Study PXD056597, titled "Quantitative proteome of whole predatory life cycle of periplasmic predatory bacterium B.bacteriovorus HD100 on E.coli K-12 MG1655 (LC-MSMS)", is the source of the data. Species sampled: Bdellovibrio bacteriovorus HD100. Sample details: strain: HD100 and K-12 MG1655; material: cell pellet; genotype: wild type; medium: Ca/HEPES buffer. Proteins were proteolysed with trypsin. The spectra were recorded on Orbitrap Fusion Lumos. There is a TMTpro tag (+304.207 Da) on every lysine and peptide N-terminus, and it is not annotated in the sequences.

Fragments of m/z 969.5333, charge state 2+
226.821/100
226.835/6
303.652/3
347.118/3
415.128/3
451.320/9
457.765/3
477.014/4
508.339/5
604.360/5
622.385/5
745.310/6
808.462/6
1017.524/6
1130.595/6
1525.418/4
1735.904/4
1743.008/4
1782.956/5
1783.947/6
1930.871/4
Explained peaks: y1 +K = 451.320, y2 +G = 508.339, y3 +N = 622.385, y4 +W = 808.462, b3 +GLE = 604.360, b6 +YSY = 1017.524, b7 +L = 1130.595
Suggested sequence: GLEYSYLWNGK
How sure: 99%
Elemental formula: C79[13C]14H138N16[15N]4O24; Calculated mass: 1937.0544 Da; Precursor mass error: -1.2 ppm; Intensity explained: 22%; Cleavages seen: 6 of 10; Source protein: ABC transporter, ATP-binding protein (lolD2, Q6MIJ0); Protein positions: 9-19; Precursor neutral mass: 1937.052 Da; Order not fixed by the main ion series: G1-E3, Y4-Y6